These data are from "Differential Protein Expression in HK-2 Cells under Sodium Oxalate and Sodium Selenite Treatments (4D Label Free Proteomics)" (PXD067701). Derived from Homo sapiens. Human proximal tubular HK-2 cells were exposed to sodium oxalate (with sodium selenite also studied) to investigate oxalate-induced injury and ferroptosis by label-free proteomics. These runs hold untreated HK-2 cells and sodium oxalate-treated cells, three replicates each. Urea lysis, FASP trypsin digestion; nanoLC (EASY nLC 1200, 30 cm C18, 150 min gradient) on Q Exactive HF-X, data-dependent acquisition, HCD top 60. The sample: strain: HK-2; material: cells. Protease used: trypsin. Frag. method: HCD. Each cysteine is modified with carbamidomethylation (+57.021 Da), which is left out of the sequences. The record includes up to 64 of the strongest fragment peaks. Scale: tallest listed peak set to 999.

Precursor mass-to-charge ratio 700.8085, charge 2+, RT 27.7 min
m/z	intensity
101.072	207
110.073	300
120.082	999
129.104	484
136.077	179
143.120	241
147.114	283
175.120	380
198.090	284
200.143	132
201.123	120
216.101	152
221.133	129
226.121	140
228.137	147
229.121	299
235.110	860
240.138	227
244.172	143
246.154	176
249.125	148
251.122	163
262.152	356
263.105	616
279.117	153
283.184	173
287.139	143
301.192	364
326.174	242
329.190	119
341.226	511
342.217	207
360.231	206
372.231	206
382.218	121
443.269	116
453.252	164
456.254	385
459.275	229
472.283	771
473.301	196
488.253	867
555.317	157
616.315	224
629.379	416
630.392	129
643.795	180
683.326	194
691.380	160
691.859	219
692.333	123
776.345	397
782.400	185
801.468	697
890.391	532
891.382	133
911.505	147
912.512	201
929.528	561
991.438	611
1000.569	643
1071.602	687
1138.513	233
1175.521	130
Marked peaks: 175.120 -> y_1 +R, 262.152 -> y_2 +S, 488.253 -> y_4 +PE, 616.315 -> y_5 +Q, 776.345 -> y_6 +C, 890.391 -> y_7 +N, 991.438 -> y_8 +T, 1138.513 -> y_9 +F, 263.105 -> b_2 +DF, 235.110 -> a_2, 101.072 -> Q immonium, 120.082 -> F immonium
Peptide: DFFTNCQPESR 99%
Modified residues: only the fixed ones
Formula: C59H85N17O21S
Calculated monoisotopic mass: 1399.5827 Da
Bonds covered: 8 of 10
Source protein: GDNF family receptor alpha-1 (GFRA1, P56159)
Precursor neutral mass: 1399.602 Da
Cleavage: one end was not made by the enzyme